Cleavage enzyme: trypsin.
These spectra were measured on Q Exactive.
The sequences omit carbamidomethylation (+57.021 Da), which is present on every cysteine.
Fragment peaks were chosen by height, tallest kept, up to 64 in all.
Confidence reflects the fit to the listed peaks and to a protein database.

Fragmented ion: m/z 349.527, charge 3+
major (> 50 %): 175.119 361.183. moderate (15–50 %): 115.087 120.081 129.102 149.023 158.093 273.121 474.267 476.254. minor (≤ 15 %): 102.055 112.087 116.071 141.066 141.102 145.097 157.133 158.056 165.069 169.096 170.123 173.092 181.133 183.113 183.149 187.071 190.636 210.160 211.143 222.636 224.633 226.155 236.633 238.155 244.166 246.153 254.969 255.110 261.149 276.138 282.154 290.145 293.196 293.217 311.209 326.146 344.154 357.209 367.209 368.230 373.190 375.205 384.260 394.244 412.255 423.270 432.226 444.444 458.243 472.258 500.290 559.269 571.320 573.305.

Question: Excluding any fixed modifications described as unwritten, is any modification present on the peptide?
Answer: The answer is yes: oxidation on M1.

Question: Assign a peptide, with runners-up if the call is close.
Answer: M[Oxidation]KVTPLADR (prob. 0.99)

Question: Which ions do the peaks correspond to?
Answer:
* 361.183 = y3
* 175.119 = y1
* 474.267 = y4
* 476.254 = b4
* 158.093 = y1-17
* 273.121 = y2-17
* 183.149 = internal-PL-28
* 458.243 = b4-18
* 290.145 = y2
* 571.320 = y5
* 375.205 = b3
* 276.138 = b2
* 344.154 = y3-17
* 112.087 = R-17 immonium
* 412.255 = b4-64
* 187.071 = internal-AD
* 211.143 = internal-PL
* 311.209 = b3-64
* 573.305 = b5